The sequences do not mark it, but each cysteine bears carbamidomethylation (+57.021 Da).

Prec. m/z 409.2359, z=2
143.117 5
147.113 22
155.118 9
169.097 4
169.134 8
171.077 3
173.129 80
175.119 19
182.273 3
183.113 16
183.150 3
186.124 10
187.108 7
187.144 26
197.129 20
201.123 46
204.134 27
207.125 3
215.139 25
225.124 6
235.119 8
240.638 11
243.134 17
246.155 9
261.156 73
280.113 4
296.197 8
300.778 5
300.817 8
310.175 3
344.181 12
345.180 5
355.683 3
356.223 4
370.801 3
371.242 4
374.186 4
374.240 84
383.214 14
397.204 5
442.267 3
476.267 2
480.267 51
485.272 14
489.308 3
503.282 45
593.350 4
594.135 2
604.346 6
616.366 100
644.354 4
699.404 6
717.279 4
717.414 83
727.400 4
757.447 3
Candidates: {"[Gln->pyro-Glu]-QLLPHAR": "90%"}
Theoretical neutral mass: 816.4606 Da; Error: -4.1 ppm; Explained intensity: 14%; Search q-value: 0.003; From protein: Thymidine phosphorylase (Tymp, Q5FVR2); Taxon: Rattus norvegicus
Explained peaks:
| m/z | ion |
|---|---|
| 175.119 | y1 |
| 246.155 | y2 |
| 383.214 | y3 |
| 480.267 | y4 |
| 240.638 | y4++ |
| 593.350 | y5 |
| 225.124 | b2 |
| 197.129 | a2 |

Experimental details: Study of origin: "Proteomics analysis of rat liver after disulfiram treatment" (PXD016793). Organism(s): Rattus norvegicus. Sample details: strain: Sprague-Dawley; material: liver; treatment: none (standard diet alone); dose: 0 mg/kg body weight; medium: standard diet; time: 12 weeks. Digested with trypsin. Fragmentation was carried out by HCD, with Q Exactive as the instrument.